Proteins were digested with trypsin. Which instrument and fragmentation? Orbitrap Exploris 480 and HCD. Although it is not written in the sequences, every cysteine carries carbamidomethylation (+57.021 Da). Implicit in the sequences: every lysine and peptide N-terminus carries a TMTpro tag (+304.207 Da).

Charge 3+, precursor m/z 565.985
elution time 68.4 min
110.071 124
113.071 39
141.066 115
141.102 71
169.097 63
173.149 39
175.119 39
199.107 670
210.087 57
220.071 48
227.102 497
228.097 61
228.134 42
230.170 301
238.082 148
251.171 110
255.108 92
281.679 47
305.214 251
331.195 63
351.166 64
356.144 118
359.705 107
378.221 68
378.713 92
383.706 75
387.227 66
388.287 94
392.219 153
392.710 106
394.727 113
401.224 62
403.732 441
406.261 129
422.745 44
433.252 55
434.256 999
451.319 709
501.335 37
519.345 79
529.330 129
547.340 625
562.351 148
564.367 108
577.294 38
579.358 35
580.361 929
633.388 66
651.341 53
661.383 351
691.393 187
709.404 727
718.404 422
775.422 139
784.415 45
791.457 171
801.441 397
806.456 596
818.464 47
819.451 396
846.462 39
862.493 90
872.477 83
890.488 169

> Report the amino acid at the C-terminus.
Lysine, K.

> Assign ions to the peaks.
451.32: y1 +K, 580.36: y2 +E, 709.40: y3 +E, 806.46: y4 +P, 403.73: y4++, 434.26: b1 +E, 547.34: b2 +L, 661.38: b3 +N, 718.40: b4 +G, 819.45: b5 +T, 890.49: b6 +A, 562.35: y2-H2O, 281.68: y2-H2O++, 691.39: y3-H2O, 394.73: y4-H2O++, 529.33: b2-H2O, 801.44: b5-H2O, 872.48: b6-H2O, 406.26: a1, 519.35: a2, 633.39: a3, 791.46: a5, 862.49: a6, 141.10: internal-AP-CO, 169.10: internal-AP, 199.11: internal-PE-CO, 227.10: internal-PE, 228.13: internal-LN, 356.14: internal-PEE, 305.21: tag ion

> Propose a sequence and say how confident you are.
1. ELNGTAPEEK (almost certain, 99%)

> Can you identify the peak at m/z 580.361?
Peak at m/z 580.361, assigned y2: the last 2 residues (EK), charge 1+.